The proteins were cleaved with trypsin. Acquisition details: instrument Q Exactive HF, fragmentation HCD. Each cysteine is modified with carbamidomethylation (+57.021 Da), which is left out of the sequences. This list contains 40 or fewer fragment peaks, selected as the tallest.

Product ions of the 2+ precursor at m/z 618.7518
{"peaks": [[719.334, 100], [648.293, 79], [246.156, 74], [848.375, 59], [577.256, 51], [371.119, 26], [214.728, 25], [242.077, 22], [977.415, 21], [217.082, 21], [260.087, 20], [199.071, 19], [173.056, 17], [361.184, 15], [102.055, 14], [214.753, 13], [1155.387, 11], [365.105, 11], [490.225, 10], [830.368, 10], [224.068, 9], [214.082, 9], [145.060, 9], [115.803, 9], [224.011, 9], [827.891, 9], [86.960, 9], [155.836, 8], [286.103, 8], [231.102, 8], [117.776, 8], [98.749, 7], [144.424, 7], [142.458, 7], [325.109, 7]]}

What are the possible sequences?
1) DGSEEAASEDAR (confident, 99%)

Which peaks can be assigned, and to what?
102.055 (imm. E), 145.060 (a2), 173.056 (b2), 199.071 (int(SE-H2O)), 217.082 (int(SE)), 242.077 (b3-H2O), 246.156 (y2), 260.087 (b3), 361.184 (y3), 371.119 (b4-H2O), 490.225 (y4), 577.256 (y5), 648.293 (y6), 719.334 (y7), 830.368 (y8-H2O), 848.375 (y8), 977.415 (y9)